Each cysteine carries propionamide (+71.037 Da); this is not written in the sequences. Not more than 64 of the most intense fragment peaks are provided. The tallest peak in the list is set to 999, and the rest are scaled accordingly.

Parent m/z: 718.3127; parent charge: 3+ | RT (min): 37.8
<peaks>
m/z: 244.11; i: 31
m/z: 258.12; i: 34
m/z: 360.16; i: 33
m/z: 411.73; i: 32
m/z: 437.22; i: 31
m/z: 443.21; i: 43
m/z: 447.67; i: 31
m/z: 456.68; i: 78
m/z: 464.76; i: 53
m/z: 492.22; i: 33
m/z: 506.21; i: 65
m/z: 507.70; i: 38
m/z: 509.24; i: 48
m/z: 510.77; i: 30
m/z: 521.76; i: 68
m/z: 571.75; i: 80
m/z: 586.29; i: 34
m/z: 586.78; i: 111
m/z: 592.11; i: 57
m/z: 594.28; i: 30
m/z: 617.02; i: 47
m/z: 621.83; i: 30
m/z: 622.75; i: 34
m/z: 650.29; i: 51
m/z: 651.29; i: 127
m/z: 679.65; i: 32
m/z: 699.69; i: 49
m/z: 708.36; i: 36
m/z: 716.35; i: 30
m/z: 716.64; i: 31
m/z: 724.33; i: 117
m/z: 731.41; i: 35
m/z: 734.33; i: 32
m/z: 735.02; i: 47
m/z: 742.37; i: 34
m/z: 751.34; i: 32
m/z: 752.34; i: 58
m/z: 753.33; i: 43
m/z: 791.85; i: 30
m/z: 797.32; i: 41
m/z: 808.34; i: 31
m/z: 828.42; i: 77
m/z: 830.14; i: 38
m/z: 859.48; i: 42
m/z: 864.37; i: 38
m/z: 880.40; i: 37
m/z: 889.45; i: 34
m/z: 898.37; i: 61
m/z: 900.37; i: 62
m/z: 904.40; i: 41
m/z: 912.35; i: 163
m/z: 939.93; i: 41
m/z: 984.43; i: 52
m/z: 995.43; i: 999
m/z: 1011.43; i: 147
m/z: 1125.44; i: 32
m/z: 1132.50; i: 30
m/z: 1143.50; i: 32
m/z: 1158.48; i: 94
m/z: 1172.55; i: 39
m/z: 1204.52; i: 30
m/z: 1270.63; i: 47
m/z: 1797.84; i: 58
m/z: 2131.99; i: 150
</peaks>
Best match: LHGEGCEDVFPCAGSCTSK (90%)
Modifications: only the fixed ones; Chemical formula: C88H137N25O32S3; Monoisotopic mass: 2151.9024 Da; Intensity explained: 47%; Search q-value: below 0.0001; Measured neutral mass: 2151.916 Da; Residues the ladder does not order: L1-E4, G5-E7, A13-S15, C16-K19
Identified fragments: b4 = 437.22, b8-H2O(2+) = 447.67, b8(2+) = 456.68, y4-NH3 = 492.22, b9(2+) = 506.21, y4 = 509.24, y10(2+) = 571.75, y7 = 724.33, y13-H2O(2+) = 734.33, b7 = 797.32, y8 = 898.37, b8 = 912.35, y9 = 995.43, b9 = 1011.43, b10 = 1158.48

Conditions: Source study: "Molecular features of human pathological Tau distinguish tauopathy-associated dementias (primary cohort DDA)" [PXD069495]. The biological source of the sample is Homo sapiens. Sample details: material: cerebral cortex; clinical group: Alzheimer disease; extract: sarkosyl-insoluble fraction. Proteolytic enzyme: trypsin. Data were collected on timsTOF Pro.